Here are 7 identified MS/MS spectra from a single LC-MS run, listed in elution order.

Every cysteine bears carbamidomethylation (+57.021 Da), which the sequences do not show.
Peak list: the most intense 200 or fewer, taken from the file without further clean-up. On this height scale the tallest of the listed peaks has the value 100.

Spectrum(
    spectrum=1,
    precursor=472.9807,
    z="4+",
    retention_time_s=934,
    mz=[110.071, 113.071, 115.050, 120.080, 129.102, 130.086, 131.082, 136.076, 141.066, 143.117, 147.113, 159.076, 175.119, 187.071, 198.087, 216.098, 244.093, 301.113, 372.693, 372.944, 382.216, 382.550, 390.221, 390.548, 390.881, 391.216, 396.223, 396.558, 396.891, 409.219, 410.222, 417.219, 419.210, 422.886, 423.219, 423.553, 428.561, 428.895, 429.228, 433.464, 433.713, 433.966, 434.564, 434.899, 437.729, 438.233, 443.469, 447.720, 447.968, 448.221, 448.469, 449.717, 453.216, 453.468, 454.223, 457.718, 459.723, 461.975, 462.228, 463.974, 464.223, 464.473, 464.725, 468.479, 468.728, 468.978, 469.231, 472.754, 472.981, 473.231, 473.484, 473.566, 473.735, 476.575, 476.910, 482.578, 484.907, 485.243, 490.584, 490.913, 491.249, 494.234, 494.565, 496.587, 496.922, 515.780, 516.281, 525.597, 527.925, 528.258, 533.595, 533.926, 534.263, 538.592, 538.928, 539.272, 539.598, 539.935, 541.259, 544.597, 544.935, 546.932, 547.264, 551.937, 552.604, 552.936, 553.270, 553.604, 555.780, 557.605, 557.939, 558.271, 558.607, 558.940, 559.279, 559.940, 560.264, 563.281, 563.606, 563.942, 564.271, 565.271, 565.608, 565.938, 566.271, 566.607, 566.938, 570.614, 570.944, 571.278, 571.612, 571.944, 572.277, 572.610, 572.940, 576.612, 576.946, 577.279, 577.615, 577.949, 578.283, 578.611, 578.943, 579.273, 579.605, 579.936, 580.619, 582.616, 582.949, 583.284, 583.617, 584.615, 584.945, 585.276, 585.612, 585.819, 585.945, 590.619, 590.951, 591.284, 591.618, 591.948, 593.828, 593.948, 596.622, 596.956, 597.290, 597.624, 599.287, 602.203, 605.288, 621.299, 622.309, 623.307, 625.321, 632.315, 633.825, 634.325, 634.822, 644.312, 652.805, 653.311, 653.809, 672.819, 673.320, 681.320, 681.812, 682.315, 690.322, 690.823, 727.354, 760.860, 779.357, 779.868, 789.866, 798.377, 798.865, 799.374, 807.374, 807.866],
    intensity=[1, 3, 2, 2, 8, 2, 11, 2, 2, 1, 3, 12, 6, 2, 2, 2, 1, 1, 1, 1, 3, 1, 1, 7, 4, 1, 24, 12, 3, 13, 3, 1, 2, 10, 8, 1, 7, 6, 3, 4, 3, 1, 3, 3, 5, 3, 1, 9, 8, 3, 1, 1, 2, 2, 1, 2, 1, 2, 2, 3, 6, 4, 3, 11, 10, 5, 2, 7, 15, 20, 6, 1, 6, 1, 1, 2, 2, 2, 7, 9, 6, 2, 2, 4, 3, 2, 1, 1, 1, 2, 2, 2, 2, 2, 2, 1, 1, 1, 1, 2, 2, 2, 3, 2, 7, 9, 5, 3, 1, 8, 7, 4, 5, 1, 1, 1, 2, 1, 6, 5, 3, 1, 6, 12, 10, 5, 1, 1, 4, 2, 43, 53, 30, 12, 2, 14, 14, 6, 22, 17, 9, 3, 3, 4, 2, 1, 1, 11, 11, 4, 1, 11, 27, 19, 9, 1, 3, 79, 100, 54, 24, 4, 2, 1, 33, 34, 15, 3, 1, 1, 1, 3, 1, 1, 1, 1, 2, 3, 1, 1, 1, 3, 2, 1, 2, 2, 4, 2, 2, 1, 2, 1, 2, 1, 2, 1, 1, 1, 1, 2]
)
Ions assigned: y1 175.119, y3 409.219, y5 621.299, y7++ 437.729, y8++ 515.780, y9++ 593.828, y9+++ 396.223, y10+++ 434.564, y12+++ 496.587, y14++++ 419.210, y15+++ 577.615, y15++++ 433.464, y16+++ 596.622, y16++++ 447.720, b2 159.076, b3 216.098, b14+++ 494.234, b2-H2O 141.066, b3-H2O 198.087, a2 131.082, prec-H2O++++ 468.479, prec-NH3++++ 468.728, prec++++ 472.981, int. GGE 244.093, int. GGGE 301.113, imm(F) 120.080, y9+++ isotope 396.558, y9+++ 2nd isotope 396.891, y3 isotope 410.222, y15++++ isotope 433.713, y15++++ 2nd isotope 433.966, y10+++ isotope 434.899, y7++ isotope 438.233, y16++++ isotope 447.968, y16++++ 2nd isotope 448.221, y16++++ 3rd isotope 448.469, prec-NH3++++ isotope 468.978, prec-NH3++++ 2nd isotope 469.231, prec++++ isotope 473.231, prec++++ 2nd isotope 473.484, prec++++ 3rd isotope 473.735, b14+++ isotope 494.565, y12+++ isotope 496.922, y8++ isotope 516.281, y15+++ isotope 577.949, y15+++ 2nd isotope 578.283, y16+++ isotope 596.956, y16+++ 2nd isotope 597.290, y16+++ 3rd isotope 597.624
Interpretation: TGGGEGEDRRPRPDFSR - high, 99%
Mass error: +0.1 ppm
Bond coverage: 11 of 16

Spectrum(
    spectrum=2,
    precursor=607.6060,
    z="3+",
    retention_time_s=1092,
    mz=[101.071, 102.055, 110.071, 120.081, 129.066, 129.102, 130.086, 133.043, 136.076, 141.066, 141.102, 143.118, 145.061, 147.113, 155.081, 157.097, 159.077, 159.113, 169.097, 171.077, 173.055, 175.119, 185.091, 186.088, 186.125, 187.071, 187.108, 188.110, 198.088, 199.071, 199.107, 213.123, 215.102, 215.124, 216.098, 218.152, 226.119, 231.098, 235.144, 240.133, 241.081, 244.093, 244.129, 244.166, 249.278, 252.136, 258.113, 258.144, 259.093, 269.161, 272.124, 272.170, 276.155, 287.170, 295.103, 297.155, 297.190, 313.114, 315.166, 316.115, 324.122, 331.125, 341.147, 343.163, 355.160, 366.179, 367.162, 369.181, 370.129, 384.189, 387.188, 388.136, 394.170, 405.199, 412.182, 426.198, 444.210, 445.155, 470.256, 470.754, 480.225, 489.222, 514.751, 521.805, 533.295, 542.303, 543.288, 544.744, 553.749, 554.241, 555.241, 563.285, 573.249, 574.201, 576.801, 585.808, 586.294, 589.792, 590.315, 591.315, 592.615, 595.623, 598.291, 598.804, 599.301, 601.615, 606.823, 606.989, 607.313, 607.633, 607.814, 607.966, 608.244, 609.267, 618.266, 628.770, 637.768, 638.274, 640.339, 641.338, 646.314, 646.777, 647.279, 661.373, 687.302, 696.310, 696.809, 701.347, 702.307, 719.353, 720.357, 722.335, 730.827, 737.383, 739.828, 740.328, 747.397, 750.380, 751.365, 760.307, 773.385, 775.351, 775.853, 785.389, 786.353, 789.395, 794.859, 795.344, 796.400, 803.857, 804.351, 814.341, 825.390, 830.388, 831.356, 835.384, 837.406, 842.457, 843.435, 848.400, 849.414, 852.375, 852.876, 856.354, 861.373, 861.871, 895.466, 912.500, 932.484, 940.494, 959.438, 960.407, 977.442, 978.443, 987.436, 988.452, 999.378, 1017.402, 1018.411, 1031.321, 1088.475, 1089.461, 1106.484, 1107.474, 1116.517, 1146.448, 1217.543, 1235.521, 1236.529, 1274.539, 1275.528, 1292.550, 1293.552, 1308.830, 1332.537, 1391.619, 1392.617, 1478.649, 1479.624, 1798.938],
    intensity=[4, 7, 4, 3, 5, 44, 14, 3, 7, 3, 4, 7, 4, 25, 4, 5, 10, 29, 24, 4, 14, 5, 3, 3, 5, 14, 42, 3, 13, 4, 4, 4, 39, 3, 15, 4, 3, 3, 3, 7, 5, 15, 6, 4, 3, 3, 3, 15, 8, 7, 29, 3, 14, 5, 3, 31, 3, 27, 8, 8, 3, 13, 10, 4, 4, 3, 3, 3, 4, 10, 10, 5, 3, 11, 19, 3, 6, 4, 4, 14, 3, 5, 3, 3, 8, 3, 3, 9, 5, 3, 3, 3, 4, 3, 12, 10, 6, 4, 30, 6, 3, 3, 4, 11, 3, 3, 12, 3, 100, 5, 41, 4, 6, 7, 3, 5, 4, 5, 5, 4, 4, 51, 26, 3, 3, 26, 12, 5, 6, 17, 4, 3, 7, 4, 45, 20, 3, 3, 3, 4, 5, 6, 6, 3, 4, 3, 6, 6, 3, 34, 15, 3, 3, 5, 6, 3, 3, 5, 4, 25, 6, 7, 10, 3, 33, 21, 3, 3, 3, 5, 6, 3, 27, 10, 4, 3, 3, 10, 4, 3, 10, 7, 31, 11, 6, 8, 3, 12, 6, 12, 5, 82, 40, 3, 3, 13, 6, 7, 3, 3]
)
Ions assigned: y1 147.113, y2 276.155, y3 405.199, y4 533.295, y5 590.315, y6 719.353, y7 848.400, y8 977.442, y8++ 489.222, y9 1106.484, y9++ 553.749, y10 1235.521, y10++ 618.266, y11 1292.550, y11++ 646.777, y12 1391.619, y12++ 696.310, y13 1478.649, y13++ 739.828, y14++ 775.351, y15++ 803.857, y16++ 861.373, b2 215.102, b3 272.124, b4 343.163, y1-H2O 129.102, y1-NH3 130.086, y2-H2O 258.144, y3-H2O 387.188, y6-H2O 701.347, y7-H2O 830.388, y8-H2O 959.438, y8-NH3 960.407, y9-H2O 1088.475, y9-NH3 1089.461, y9-H2O++ 544.744, y10-H2O++ 609.267, y11-H2O 1274.539, y11-H2O++ 637.768, y12-H2O++ 687.302, y13-H2O++ 730.827, y15-H2O++ 794.859, y15-NH3++ 795.344, b5-H2O 412.182, a2 187.108, a3 244.129, a4 315.166, int. GA-CO 101.071, int. GA 129.066, int. AS-H2O 141.066, int. DG-CO 145.061, int. VG 157.097, int. AS 159.077, int. DG 173.055, int. GK 186.125, int. GE 187.071, int. GAS-H2O 198.088, int. GAS 216.098, int. EE-CO 231.098, int. EE-H2O 241.081, int. DGA 244.093, int. EE 259.093, int. GEE 316.115, int. DGAS 331.125, int. EEE 388.136, int. EEGK 444.210, int. GEEE 445.155, imm(E) 102.055, a2 isotope 188.110, y5 isotope 591.315, y11-H2O++ isotope 638.274, y11++ isotope 647.279, y12++ isotope 696.809, y6 isotope 720.357, y13++ isotope 740.328, y14++ isotope 775.853, y15++ isotope 804.351, y16++ isotope 861.871, y8 isotope 978.443, y10 isotope 1236.529, y11 isotope 1293.552, y12 isotope 1392.617
Interpretation: VDGASVGEEEEEGKEEK - high, 99%
Mass error: +0.1 ppm
Bond coverage: 16 of 16

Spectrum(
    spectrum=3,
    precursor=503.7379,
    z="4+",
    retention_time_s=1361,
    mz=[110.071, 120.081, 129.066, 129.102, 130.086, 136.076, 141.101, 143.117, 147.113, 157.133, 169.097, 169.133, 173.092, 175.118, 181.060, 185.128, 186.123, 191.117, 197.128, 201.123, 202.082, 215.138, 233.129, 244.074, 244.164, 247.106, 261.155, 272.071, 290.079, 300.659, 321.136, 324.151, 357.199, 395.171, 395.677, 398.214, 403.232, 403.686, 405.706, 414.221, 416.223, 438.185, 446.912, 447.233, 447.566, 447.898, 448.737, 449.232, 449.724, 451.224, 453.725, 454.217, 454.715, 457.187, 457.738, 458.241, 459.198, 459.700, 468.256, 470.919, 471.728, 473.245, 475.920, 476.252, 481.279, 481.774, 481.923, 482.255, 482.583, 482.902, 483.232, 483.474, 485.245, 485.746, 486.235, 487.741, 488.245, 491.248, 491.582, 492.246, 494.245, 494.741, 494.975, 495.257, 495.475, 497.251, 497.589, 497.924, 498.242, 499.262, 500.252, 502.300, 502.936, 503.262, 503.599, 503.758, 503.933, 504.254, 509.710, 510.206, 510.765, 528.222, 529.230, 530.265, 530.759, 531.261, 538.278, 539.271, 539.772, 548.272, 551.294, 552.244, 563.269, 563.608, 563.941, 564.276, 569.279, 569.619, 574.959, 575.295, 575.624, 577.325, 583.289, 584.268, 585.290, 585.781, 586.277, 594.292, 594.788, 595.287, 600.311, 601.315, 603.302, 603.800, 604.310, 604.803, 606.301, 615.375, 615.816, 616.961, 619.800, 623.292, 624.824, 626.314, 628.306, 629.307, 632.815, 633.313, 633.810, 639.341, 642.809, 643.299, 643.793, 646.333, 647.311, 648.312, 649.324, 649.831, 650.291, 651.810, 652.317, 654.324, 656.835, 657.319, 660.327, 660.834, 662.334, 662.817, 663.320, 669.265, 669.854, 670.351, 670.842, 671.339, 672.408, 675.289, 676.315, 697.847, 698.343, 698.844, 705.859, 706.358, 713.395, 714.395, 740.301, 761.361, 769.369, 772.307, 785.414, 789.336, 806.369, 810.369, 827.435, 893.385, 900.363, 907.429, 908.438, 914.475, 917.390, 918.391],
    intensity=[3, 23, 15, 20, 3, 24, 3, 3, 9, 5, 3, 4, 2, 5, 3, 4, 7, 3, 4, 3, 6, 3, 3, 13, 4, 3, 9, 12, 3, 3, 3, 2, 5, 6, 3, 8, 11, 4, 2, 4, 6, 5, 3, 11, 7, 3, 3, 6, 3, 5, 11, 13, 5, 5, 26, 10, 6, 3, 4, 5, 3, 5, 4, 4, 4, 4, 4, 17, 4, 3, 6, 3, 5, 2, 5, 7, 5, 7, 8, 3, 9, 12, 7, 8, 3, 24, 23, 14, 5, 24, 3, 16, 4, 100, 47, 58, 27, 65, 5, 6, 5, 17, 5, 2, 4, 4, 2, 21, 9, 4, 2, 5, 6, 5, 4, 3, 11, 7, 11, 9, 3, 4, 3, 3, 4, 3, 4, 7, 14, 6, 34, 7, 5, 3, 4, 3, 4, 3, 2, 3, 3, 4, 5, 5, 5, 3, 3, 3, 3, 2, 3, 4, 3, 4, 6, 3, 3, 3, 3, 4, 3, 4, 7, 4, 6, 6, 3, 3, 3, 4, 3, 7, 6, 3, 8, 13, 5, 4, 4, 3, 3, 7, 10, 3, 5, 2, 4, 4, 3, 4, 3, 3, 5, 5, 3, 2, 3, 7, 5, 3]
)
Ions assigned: y1 147.113, y2 261.155, y3 398.214, y4 499.262, y5 600.311, y5++ 300.659, y6 713.395, y6++ 357.199, y7 827.435, y7++ 414.221, y8 914.475, y8++ 457.738, y9++ 539.271, y10++ 603.302, y11++ 660.327, y13++ 769.369, y15+++ 574.959, y16+++ 628.306, b2 290.079, y1-H2O 129.102, y1-NH3 130.086, y5-NH3 583.289, y7-NH3++ 405.706, y8-H2O++ 448.737, y8-NH3++ 449.232, y9-H2O++ 530.265, y9-NH3++ 530.759, y10-H2O++ 594.292, y10-NH3++ 594.788, y11-NH3++ 651.810, b2-H2O 272.071, b4-H2O 457.187, b5-H2O 528.222, b6-H2O 675.289, b7-H2O 789.336, b7-H2O++ 395.171, b8-H2O 917.390, b8-H2O++ 459.198, int. GK 186.123, int. LT-H2O 197.128, int. SN 202.082, int. LT 215.138, imm(H) 110.071, imm(F) 120.081, imm(Y) 136.076, y8++ isotope 458.241, b8-H2O++ isotope 459.700, b5-H2O isotope 529.230, y9-NH3++ isotope 531.261, y9++ isotope 539.772, y15+++ isotope 575.295, y15+++ 2nd isotope 575.624, y10-NH3++ isotope 595.287, y5 isotope 601.315, y10++ isotope 603.800, y11-NH3++ isotope 652.317, y11++ isotope 660.834, y6 isotope 714.395, b8-H2O isotope 918.391
Interpretation: ECGKAFNQYSNLTTHNK - high, 99%
Mass error: +0.4 ppm
Bond coverage: 14 of 16

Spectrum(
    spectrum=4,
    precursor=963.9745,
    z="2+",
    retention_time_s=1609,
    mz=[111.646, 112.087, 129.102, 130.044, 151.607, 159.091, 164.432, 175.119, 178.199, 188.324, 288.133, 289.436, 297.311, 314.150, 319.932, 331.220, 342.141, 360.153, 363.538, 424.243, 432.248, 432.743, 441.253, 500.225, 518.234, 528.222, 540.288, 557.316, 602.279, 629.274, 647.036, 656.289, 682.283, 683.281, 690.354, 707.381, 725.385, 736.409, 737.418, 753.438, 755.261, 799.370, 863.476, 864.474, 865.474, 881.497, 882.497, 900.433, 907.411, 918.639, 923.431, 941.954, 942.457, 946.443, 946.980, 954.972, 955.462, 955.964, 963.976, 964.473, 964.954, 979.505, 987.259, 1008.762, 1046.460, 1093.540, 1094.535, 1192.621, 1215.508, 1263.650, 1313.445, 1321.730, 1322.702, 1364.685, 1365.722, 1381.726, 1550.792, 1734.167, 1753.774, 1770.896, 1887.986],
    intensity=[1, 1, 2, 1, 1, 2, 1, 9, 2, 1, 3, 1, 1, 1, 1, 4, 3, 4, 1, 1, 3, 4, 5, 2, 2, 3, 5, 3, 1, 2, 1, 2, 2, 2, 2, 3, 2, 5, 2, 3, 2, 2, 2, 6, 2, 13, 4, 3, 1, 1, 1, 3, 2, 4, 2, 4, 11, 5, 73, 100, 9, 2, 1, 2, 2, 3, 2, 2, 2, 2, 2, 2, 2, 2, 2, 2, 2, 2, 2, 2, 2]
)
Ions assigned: y1 175.119, y2 331.220, y4 557.316, y6 753.438, y7 881.497, y12 1381.726, b4 360.153, b10 1046.460, y4-NH3 540.288, y6-NH3 736.409, y7-H2O 863.476, y7-NH3 864.474, y8-NH3 979.505, y9-NH3 1093.540, y10-NH3 1192.621, y11-NH3 1263.650, y12-NH3 1364.685, y13-NH3 1550.792, b4-H2O 342.141, b5-H2O 528.222, b6-H2O 629.274, b8-H2O 799.370, prec-H2O++ 954.972, prec-NH3++ 955.462, prec++ 963.976, int. TW 288.133, imm(R-NH3) 112.087, imm(W) 159.091, y6-NH3 isotope 737.418, y7-NH3 isotope 865.474, y7 isotope 882.497, prec-NH3++ isotope 955.964, prec++ isotope 964.473, y9-NH3 isotope 1094.535
Interpretation: GSNTWTAVNDQPVPERR - fairly high, 90%
Mass error: +0.0 ppm
Bond coverage: 7 of 16

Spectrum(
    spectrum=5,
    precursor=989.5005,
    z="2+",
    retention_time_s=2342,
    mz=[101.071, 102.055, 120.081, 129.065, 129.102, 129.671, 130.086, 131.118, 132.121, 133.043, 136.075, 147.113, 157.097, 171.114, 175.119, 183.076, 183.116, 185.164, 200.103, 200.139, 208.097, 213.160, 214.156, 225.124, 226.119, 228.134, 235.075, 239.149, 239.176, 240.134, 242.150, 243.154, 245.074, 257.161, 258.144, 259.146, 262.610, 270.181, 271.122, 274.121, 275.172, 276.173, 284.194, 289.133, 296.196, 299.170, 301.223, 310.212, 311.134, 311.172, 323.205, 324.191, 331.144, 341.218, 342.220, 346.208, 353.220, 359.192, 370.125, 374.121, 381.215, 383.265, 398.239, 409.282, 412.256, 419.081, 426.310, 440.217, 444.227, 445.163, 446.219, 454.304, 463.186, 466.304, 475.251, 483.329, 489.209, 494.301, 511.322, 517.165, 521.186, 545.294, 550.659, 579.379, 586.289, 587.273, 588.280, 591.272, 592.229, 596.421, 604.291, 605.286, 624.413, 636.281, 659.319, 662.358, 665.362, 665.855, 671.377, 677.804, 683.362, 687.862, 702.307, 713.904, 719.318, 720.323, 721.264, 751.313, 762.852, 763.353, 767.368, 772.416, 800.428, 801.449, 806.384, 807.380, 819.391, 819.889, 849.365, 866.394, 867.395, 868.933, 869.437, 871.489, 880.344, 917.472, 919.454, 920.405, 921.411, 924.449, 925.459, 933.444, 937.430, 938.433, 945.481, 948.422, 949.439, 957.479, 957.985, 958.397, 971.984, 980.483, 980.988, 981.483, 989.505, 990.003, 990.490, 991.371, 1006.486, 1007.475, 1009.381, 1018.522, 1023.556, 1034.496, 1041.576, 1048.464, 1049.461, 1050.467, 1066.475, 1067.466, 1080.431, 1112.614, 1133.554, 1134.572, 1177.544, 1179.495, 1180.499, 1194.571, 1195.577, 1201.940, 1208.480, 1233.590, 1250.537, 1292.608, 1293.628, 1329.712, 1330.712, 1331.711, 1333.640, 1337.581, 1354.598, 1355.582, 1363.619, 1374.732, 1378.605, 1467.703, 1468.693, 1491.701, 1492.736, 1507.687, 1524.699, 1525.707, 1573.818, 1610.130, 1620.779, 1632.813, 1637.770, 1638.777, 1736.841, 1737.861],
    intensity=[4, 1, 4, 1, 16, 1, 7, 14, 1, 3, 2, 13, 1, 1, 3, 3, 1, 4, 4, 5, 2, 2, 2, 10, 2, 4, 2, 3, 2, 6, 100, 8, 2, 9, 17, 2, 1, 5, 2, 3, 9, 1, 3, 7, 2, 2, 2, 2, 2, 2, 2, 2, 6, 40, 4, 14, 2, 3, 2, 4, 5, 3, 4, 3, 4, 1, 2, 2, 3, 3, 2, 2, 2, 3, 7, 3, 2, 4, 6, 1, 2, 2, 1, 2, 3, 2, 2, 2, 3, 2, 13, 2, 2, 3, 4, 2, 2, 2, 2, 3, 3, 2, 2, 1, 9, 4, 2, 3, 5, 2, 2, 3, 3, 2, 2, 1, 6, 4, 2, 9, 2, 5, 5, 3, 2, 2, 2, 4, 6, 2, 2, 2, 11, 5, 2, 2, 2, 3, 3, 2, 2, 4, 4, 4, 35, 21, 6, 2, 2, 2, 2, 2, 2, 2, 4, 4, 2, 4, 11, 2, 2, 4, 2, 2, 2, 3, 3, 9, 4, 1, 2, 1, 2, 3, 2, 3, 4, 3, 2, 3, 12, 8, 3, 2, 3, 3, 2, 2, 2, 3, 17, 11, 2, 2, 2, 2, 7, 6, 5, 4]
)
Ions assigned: y1 147.113, y2 275.172, y3 346.208, y4 475.251, y5 604.291, y6 719.318, y7 866.394, y8 937.430, y9 1066.475, y10 1194.571, y11 1354.598, y11++ 677.804, y12 1467.703, y13 1524.699, y13++ 762.852, y14 1637.770, y14++ 819.391, y15 1736.841, y15++ 868.933, b2 242.150, b3 341.218, b4 454.304, b5 511.322, b6 624.413, b9 1041.576, b10 1112.614, b12 1374.732, b12++ 687.862, b14 1632.813, y1-H2O 129.102, y1-NH3 130.086, y2-H2O 257.161, y2-NH3 258.144, y5-H2O 586.289, y5-NH3 587.273, y6-NH3 702.307, y7-NH3 849.365, y8-NH3 920.405, y9-H2O 1048.464, y10-NH3 1177.544, y11-NH3 1337.581, y13-NH3 1507.687, y14-NH3 1620.779, y16-NH3++ 924.449, b2-NH3 225.124, b3-H2O 323.205, b3-NH3 324.191, b5-NH3 494.301, b9-H2O 1023.556, a2 214.156, a4 426.310, a5 483.329, prec-H2O++ 980.483, prec++ 989.505, int. LG 171.114, int. VL-CO 185.164, int. AQ 200.103, int. QV-CO 200.139, int. VL 213.160, int. QV 228.134, int. VLG 270.181, int. LC 274.121, int. CK 289.133, int. GLC 331.144, int. DEE 374.121, int. VLGL 383.265, int. QVLG 398.239, int. LGLC 444.227, int. CKEA 489.209, int. FDEE 521.186, imm(Q) 101.071, imm(E) 102.055, imm(F) 120.081, imm(C(cam)) 133.043, b2 isotope 243.154, y2-NH3 isotope 259.146, y2 isotope 276.173, b3 isotope 342.220, y6 isotope 720.323, y13++ isotope 763.353, y14++ isotope 819.889, y7 isotope 867.395, y15++ isotope 869.437, y8 isotope 938.433, prec-H2O++ isotope 980.988, prec-H2O++ 2nd isotope 981.483, prec++ isotope 990.003, y9-H2O isotope 1049.461, y10 isotope 1195.577, y13 isotope 1525.707, y14 isotope 1638.777
Interpretation: LQVLGLCKEAFDEEAQK - high, 99%
Mass error: -0.6 ppm
Bond coverage: 15 of 16

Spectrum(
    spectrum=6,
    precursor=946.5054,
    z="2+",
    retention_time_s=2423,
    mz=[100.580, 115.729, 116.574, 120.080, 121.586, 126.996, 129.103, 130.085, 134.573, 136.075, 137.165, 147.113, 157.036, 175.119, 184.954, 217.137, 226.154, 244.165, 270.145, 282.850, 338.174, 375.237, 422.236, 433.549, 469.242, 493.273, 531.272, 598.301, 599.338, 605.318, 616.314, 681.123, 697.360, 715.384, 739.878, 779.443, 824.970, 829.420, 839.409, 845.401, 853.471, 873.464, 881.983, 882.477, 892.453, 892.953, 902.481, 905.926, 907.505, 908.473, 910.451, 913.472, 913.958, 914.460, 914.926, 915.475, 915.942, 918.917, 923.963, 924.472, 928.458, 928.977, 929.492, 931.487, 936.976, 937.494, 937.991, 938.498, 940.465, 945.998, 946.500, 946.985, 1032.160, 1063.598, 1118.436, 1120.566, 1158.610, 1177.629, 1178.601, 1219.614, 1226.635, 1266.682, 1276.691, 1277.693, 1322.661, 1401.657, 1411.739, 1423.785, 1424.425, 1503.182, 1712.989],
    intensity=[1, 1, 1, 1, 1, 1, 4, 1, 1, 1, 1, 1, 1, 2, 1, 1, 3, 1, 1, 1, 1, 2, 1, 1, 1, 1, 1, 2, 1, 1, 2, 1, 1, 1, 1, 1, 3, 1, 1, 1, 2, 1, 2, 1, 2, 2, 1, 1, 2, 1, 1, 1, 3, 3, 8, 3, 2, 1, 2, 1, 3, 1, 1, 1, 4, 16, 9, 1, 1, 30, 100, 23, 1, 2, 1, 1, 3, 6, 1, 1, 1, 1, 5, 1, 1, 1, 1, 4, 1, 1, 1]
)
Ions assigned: y1 175.119, y3 375.237, y6 779.443, y7 907.505, y9 1063.598, y10 1177.629, y11 1276.691, y12 1423.785, y14++ 824.970, y15++ 853.471, y16++ 881.983, b5 469.242, b6 616.314, b7 715.384, b8 829.420, y16-NH3++ 873.464, b6-H2O 598.301, b7-H2O 697.360, prec-H2O++ 937.494, int. PK 226.154, imm(F) 120.080, imm(Y) 136.075, y16++ isotope 882.477, prec-H2O++ isotope 937.991, prec-H2O++ 2nd isotope 938.498, y11 isotope 1277.693
Interpretation: EGGPKFVNGVQQYISIR - high, 99%
Mass error: +0.6 ppm
Bond coverage: 11 of 16

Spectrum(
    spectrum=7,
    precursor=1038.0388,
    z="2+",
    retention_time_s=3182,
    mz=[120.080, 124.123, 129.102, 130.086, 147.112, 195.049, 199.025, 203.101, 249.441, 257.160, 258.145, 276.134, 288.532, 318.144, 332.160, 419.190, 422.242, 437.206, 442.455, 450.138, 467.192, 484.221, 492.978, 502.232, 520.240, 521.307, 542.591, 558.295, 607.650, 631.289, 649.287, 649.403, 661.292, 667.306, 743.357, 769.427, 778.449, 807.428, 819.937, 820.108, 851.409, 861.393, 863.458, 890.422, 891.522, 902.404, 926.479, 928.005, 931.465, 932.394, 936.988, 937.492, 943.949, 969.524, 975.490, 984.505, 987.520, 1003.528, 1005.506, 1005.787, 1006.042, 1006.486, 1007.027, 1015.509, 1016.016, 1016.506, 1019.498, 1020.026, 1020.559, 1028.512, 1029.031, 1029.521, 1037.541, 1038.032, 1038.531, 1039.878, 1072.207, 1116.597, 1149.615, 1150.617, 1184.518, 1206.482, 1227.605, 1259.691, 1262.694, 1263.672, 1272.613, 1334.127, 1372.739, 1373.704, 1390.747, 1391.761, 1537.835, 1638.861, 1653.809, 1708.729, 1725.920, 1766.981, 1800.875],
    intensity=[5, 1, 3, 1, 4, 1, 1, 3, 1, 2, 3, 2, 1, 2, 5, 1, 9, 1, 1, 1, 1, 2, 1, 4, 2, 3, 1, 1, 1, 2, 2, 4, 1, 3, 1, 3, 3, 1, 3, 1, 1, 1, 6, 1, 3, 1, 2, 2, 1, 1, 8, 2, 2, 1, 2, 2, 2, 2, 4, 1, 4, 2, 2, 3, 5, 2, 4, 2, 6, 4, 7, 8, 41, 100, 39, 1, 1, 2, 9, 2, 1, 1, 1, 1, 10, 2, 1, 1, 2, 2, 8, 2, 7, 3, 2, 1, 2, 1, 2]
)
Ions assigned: y1 147.112, y3 422.242, y4 521.307, y5 649.403, y6 778.449, y7 891.522, y8 1020.559, y9 1149.615, y10 1262.694, y11 1390.747, y12 1537.835, y12++ 769.427, y13 1638.861, y13++ 819.937, y14 1725.920, y14++ 863.458, y15++ 936.988, y16++ 987.520, b2 203.101, b4 437.206, b8 926.479, b14 1653.809, b15 1800.875, y1-H2O 129.102, y1-NH3 130.086, y2-H2O 257.160, y2-NH3 258.145, y8-NH3 1003.528, y11-H2O 1372.739, y11-NH3 1373.704, b3-H2O 332.160, b4-H2O 419.190, b5-H2O 520.240, b6-H2O 667.306, prec-H2O++ 1029.031, prec++ 1038.032, int. FQ 276.134, imm(F) 120.080, y15++ isotope 937.492, prec++ isotope 1038.531, y9 isotope 1150.617, y11 isotope 1391.761
Interpretation: TTFSTFQLEELEKVFQK - high, 99%
Mass error: +0.4 ppm
Bond coverage: 16 of 16

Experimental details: Fragmentation was carried out by HCD. No biological sample was used; the peptides were synthesised.